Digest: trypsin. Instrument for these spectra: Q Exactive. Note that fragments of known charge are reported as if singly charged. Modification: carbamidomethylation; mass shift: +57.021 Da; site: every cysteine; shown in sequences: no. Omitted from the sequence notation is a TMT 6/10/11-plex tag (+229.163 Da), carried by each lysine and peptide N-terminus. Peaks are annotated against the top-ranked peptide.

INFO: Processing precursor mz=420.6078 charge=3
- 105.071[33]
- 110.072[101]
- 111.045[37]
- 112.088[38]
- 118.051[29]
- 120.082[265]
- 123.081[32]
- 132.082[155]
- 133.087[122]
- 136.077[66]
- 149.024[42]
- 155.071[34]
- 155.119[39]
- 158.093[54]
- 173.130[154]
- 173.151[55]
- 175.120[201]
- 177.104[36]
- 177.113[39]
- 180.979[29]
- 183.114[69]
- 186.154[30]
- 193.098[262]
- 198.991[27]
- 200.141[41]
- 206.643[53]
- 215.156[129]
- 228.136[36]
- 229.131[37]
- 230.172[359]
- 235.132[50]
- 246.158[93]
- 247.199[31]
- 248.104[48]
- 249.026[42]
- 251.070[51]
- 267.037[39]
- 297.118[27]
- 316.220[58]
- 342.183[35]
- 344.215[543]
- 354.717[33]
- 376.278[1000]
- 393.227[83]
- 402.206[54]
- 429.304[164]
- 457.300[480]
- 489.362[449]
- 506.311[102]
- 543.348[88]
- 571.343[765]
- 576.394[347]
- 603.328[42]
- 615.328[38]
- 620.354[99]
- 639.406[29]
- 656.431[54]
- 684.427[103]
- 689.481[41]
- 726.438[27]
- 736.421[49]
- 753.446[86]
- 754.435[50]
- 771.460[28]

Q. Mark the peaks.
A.
y_1	376.28
b_3	571.34
b_1	344.22
b_2	457.30
y_2	489.36
whole tag	230.17
y_3	576.39
a_2	429.30
b_4	684.43
a_3	543.35
b_5-H2O	753.45
a_1	316.22
a_4	656.43
b_5-NH3	754.44
y_4	689.48
internal IN-CO	200.14
internal IN	228.14
b_5	771.46

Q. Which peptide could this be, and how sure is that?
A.
1. NINLSIK - firm, 99%

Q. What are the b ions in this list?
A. b1, b2, b3, b4 and b5.

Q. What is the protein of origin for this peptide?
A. 30S ribosomal protein S1 (rpsA, Q0KDH6), residues 519 to 525.

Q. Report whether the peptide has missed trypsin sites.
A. None were missed.

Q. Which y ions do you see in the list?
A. y1, y2, y3 and y4.